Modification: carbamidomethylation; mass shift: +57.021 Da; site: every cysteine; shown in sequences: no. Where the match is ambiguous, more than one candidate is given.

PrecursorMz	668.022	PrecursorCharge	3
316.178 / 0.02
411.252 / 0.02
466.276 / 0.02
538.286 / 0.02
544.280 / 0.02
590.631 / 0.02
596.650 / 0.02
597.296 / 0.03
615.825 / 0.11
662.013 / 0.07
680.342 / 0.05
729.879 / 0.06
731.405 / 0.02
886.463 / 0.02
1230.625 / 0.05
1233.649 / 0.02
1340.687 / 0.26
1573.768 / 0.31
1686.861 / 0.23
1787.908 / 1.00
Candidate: TITLDVEPSDSIDNVKQK, 90%
Backbone bonds with an ion: 7 of 17 | Measured neutral mass: 2001.044 Da
Fragment assignments:
615.825: y11++
662.013: parent-H2O+++
680.342: y12++
729.879: y13++
731.405: y6
1230.625: y11
1573.768: y14
1686.861: y15
1787.908: y16

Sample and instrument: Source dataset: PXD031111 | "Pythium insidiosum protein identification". The sample under study is from Pythium sp. PV So7. Cell-free culture filtrate from Sabouraud dextrose broth cultures (7 days), concentrated, separated by SDS-PAGE, gel lanes cut and in-gel trypsin digested; nano-LC C18 (45 min gradient), micrOTOF-Q II data-dependent MS/MS; Mascot search against the Pi-S genome. The sample: strain: Pi-S; material: cell-free culture filtrate; medium: Sabouraud dextrose broth; time: 7 days; treatment: 37 °C (body temperature). The protein sample was treated with trypsin for digestion. Spectrometer: Bruker Daltonics micrOTOF series.